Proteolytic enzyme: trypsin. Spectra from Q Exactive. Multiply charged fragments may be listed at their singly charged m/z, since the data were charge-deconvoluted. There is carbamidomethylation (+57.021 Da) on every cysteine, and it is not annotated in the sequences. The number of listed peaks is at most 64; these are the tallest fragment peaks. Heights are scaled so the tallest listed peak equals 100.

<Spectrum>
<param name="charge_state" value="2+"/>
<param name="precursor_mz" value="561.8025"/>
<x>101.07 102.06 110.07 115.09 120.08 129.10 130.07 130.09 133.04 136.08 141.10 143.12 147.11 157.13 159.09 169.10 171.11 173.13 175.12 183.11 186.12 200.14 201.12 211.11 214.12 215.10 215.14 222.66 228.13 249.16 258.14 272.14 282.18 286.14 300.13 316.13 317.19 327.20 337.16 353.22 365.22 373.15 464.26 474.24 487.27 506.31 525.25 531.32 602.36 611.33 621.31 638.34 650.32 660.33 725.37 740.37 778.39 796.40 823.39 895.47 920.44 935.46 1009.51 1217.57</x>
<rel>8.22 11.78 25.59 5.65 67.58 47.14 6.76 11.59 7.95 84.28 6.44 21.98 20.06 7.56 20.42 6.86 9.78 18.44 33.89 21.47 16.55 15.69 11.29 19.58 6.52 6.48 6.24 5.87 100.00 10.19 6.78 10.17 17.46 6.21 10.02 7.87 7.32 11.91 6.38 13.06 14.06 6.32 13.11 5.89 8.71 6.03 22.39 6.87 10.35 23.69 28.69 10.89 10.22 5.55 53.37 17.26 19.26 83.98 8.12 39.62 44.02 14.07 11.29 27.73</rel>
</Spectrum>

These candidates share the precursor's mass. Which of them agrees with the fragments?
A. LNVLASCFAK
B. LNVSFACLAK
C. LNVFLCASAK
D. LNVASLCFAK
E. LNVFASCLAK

Answer D: LNVASLCFAK.

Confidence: 99%
Annotated peaks: {"b2": 228.13, "y7": 796.40, "immonium F": 120.08, "y6": 725.37, "y1-H2O": 129.10, "y8": 895.47, "y5-NH3": 621.31, "y4": 525.25, "int VA-CO": 143.12, "y1": 147.11, "b2-NH3": 211.11, "y7-H2O": 778.39, "b7-H2O": 740.37, "int NV-CO": 186.12, "a2": 200.14, "y3": 365.22, "b3": 327.20, "y1-NH3": 130.09, "y2-NH3": 201.12, "y9": 1009.51, "y5": 638.34, "int VA": 171.11, "immonium C(cam)": 133.04, "int VAS": 258.14, "int NV": 214.12}